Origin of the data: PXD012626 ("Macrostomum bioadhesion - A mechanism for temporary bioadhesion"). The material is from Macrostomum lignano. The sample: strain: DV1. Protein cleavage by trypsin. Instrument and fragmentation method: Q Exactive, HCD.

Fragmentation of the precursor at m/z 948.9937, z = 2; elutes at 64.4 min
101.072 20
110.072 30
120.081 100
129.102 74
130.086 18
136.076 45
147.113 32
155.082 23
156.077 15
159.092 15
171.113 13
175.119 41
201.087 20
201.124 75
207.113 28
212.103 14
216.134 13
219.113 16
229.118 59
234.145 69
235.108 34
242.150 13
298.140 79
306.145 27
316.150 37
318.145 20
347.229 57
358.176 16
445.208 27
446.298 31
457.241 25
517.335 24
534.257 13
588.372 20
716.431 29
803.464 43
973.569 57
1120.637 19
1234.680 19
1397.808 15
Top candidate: DLSFAENFGLSGAAAVISK (prob. 0.99)
Mods: none; Elemental formula: C85H133N21O28; Cleavages seen: 14 of 18; From protein: ADP/ATP translocase (BOX15_Mlig015634g1, A0A267FYQ0); Observed mass: 1895.973 Da
Interpreted peaks:
  120.08 imm(F)
  129.10 y1-H2O
  130.09 y1-NH3
  147.11 y1
  171.11 int(GL)
  201.09 int(AE)
  201.12 a2
  207.11 int(SF-CO)
  216.13 y2-H2O
  219.11 int(FA)
  229.12 b2
  234.15 y2
  235.11 int(SF)
  242.15 int(AAV)
  298.14 b3-H2O
  306.15 int(SFA)
  316.15 b3
  347.23 y3
  445.21 b4-H2O
  446.30 y4
  517.34 y5
  534.26 b5
  588.37 y6
  716.43 y8
  803.46 y9
  973.57 y11
  1120.64 y12
  1234.68 y13